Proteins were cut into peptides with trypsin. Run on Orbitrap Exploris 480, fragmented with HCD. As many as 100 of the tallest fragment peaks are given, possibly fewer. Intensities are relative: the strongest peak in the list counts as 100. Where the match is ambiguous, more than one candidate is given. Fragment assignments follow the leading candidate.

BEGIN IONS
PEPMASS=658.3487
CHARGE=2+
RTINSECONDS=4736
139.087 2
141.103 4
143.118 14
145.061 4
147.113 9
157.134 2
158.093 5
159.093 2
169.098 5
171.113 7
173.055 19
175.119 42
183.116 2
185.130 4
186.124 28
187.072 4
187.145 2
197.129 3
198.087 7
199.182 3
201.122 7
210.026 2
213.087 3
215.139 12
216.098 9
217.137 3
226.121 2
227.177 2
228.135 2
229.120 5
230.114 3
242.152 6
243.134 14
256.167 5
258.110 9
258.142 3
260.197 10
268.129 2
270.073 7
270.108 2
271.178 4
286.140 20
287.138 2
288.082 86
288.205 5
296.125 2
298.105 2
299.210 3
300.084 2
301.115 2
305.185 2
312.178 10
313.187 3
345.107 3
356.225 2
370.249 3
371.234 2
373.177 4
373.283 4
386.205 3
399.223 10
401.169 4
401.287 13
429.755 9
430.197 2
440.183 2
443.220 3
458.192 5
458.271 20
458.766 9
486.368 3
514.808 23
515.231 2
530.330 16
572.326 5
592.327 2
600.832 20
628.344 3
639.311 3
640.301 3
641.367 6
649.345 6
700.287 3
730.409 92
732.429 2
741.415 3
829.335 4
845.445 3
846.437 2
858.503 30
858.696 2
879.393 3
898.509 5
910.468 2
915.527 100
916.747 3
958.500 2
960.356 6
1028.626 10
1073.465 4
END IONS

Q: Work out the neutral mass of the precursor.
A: 1314.683 Da; that is (m/z − 1.00728) times 2.

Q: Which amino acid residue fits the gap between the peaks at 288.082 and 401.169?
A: Difference 113.087, in line with leucine or isoleucine (L/I) (residue mass 113.084).

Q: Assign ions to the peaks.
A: 143.118 internal LG-CO | 145.061 a2 | 158.093 y1-NH3 | 171.113 internal LG | 173.055 b2 | 175.119 y1 | 186.124 internal GK | 199.182 internal LL-CO | 201.122 internal DL-CO | 215.139 internal EL-CO | 227.177 internal LL | 229.120 internal DL | 243.134 internal EL | 270.073 b3-H2O | 271.178 y2-NH3 | 286.140 internal GDL | 288.082 b3 | 288.205 y2 | 299.210 internal LGK | 386.205 internal GKAE | 401.169 b4 | 401.287 y3 | 429.755 y7++ | 440.183 b5-H2O | 458.192 b5 | 458.271 y8++ | 514.808 y9++ | 530.330 y4 | 572.326 y10++ | 600.832 y11++ | 639.311 b7-H2O | 641.367 y5-H2O | 649.345 prec-H2O++ | 730.409 y6 | 858.503 y7 | 915.527 y8

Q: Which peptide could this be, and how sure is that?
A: DGDLGKAEELLR (99%)